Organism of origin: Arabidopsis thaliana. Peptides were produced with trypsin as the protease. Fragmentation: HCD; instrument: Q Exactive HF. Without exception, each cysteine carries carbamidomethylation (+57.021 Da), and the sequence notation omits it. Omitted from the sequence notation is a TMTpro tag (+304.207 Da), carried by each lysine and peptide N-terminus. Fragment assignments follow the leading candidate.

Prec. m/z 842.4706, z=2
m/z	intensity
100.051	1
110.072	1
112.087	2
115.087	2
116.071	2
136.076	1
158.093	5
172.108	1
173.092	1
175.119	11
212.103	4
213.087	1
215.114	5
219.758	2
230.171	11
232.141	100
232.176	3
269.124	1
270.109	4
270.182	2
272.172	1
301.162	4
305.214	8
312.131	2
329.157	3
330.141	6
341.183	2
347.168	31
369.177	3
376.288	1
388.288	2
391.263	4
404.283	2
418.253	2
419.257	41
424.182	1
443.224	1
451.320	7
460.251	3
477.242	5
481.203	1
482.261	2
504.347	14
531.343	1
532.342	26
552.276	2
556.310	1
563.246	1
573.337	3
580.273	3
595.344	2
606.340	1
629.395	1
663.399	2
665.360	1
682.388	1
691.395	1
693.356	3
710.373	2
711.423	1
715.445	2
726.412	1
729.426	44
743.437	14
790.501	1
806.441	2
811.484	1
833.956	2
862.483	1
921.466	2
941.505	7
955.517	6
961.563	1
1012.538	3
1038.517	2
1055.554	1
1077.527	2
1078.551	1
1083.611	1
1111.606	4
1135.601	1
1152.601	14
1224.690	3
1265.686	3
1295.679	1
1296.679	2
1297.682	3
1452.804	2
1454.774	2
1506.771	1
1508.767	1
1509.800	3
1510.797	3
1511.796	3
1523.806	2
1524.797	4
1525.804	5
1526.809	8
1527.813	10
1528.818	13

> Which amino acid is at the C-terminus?
R = arginine.

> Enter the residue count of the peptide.
13 amino acid residues.

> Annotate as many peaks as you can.
175.119 → y1 +R
232.141 → y2 +G
347.168 → y3 +N[Deamidated]
460.251 → y4 +I
573.337 → y5 +L
729.426 → y7 +GV
941.505 → y9 +PD
1055.554 → y10 +N
1152.601 → y11 +P
1265.686 → y12 +L
419.257 → b1 +N
532.342 → b2 +L
629.395 → b3 +P
743.437 → b4 +N
955.517 → b6 +PD
1012.538 → b7 +G
1111.606 → b8 +V
1224.690 → b9 +L
1452.804 → b11 +IN[Deamidated]
158.093 → y1-NH3
215.114 → y2-NH3
329.157 → y3-H2O
330.141 → y3-NH3
443.224 → y4-NH3
556.310 → y5-NH3
1038.517 → y10-NH3
726.412 → b4-NH3
391.263 → a1
504.347 → a2
715.445 → a4
1083.611 → a8
833.956 → p-NH3++
212.103 → PN internal
213.087 → PD internal
270.109 → PDG internal
270.182 → GVL internal
369.177 → PDGV internal
424.182 → PNPD internal
481.203 → PNPDG internal
482.261 → PDGVL internal
580.273 → PNPDGV internal
595.344 → PDGVLI internal
112.087 → imm. R-NH3
305.214 → intact tag

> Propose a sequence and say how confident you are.
NLPNPDGVLIN[Deamidated]GR (near certain, 99%)

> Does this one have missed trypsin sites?
Count: 0.

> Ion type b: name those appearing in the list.
b1, b2, b3, b4, b6, b7, b8, b9 and b11.